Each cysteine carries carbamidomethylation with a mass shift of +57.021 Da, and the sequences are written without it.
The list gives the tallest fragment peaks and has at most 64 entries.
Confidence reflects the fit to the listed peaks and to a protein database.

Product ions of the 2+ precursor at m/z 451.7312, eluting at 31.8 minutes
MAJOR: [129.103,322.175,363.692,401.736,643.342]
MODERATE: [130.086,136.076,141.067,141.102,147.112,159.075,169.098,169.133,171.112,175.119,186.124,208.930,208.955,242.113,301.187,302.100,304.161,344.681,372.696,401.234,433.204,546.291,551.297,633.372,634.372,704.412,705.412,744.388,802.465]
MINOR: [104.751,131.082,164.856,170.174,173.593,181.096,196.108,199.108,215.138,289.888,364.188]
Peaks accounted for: 175.119 y1 +R, 304.161 y2 +E, 433.204 y3 +E, 546.291 y4 +L, 643.342 y5 +P, 322.175 y5^2+, 744.388 y6 +T, 372.696 y6^2+, 159.075 b2 +GT, 363.692 y6-H2O^2+, 364.188 y6-NH3^2+, 141.067 b2-H2O, 242.113 b3-H2O, 131.082 a2, 171.112 int TP-CO, 181.096 int TP-H2O, 199.108 int TP
Shortlist:
1. GTTPLEER (high)
Modifications: none
Formula: C37H63N11O15
Error: -2.9 ppm
Bond coverage: 6 of 7
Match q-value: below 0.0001
From protein: asparagine synthase (glutamine-hydrolyzing) (BSQ49_09760, A0A3Q8CDM3)
Position in protein: 413-420
Precursor neutral mass: 901.448 Da
Order not shown by the fragments: G1-T2

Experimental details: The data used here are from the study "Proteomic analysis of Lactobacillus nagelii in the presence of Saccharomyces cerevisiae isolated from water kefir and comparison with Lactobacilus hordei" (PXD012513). The sample: organism: Liquorilactobacillus hordei; strain: TMW 1.1822; material: whole culture cells; treatment: none (single culture); time: 10 hour; medium: water kefir medium. Proteins were subjected to digestion with trypsin. MS2 spectra: HCD, acquired on Q Exactive HF.